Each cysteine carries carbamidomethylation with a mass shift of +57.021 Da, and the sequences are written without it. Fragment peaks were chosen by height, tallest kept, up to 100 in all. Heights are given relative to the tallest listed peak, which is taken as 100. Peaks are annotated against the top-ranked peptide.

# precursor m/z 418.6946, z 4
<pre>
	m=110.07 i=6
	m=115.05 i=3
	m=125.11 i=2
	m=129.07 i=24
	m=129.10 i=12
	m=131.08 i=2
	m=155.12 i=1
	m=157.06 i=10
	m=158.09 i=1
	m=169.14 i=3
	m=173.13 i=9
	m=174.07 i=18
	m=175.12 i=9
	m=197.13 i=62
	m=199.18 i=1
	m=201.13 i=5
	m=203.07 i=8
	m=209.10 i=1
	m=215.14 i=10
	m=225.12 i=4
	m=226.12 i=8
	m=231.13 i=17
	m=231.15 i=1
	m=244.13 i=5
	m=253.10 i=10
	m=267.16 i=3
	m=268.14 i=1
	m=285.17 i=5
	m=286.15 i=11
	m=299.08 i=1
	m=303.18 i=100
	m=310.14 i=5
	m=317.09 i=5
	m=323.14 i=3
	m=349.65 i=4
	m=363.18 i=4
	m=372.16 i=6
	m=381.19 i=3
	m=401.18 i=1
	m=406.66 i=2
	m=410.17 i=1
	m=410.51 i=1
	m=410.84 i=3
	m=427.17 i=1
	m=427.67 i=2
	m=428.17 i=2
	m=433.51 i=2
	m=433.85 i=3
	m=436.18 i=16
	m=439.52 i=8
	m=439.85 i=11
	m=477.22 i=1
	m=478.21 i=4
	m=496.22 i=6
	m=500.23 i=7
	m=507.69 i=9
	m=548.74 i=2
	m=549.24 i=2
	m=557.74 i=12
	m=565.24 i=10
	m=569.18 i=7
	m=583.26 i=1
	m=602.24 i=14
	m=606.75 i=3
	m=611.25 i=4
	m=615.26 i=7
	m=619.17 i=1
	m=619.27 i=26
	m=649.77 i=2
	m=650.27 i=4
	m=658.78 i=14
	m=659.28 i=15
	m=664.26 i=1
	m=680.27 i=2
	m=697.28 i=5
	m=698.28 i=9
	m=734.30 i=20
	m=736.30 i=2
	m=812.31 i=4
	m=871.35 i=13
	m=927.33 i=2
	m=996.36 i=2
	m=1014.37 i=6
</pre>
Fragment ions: y1 +R 175.12 | y4 +WEQ[+0.9840] 619.27 | y4 2+ 310.14 | y5 +D 734.30 | y6 +H 871.35 | y6 2+ 436.18 | y7 2+ +K 500.23 | y8 2+ +D 557.74 | y8 3+ 372.16 | y9 2+ +D 615.26 | y9 3+ 410.51 | y10 2+ +S 658.78 | y10 3+ 439.52 | y11 3+ +L 477.22 | y1-NH3 158.09 | y6-H2O 2+ 427.17 | y6-NH3 2+ 427.67 | y8-H2O 2+ 548.74 | y8-NH3 2+ 549.24 | y9-NH3 2+ 606.75 | y10-H2O 2+ 649.77 | y10-NH3 2+ 650.27 | b2-H2O 225.12 | a2 215.14 | immonium H 110.07 | y6-NH3 2+ M+1 428.17 | y10 3+ M+1 439.85 | y10 2+ M+1 659.28
Peptide: EILSDDKHDWEQ[+0.9840]R
Estimated confidence: 0.99
Formula: C71H106N20O27; Calculated monoisotopic mass: 1670.7536 Da; Explained intensity: 32%; Protein match: CLIP-associating protein 1 (CLASP1, Q7Z460); Taxon: Homo sapiens; Order not fixed by the main ion series: E1-I2, W10-Q12

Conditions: The sample material stems from Homo sapiens. The enzyme used for digestion was trypsin. The data were collected using HCD fragmentation.